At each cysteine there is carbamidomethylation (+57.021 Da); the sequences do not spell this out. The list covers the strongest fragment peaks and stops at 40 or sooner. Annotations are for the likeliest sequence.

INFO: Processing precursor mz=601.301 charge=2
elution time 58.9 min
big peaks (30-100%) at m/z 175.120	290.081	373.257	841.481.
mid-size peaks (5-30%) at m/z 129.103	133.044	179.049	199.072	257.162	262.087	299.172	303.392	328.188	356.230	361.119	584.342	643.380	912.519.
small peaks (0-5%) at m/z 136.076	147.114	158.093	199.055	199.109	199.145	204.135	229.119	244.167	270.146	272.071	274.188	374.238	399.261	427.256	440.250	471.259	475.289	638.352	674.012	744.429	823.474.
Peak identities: 147.114 y1 +K, 204.135 y2 +G, 374.238 y4 +GI, 475.289 y5 +T, 643.380 y7 +PA, 744.429 y8 +T, 841.481 y9 +P, 912.519 y10 +A, 290.081 b2 +CE, 361.119 b3 +A, 129.103 y1-H2O, 356.230 y4-H2O, 823.474 y9-H2O, 272.071 b2-H2O, 133.044 a1, 262.087 a2, 270.146 internal APT, 440.250 internal PATGI
Top candidate: CEAPTPATGIGK
How sure: 0.99
PTMs: only the fixed ones | Theoretical neutral mass: 1200.5809 Da | Share of listed intensity explained: 44% | Backbone bonds with an ion: 8 of 11 | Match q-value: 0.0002 | Source protein: Probable 2-oxoadipate dehydrogenase complex component E1 homolog (Oadh, Q9VA02) | Residues: 892-903 | Organism: Drosophila melanogaster | Observed mass: 1200.587 Da | Stretches of unproven order: C1-E2, P6-A7, G9-I10

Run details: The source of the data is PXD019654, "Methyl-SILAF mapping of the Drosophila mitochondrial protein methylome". Biological source: Drosophila melanogaster. The protein sample was treated with trypsin for digestion. Fragmentation by HCD.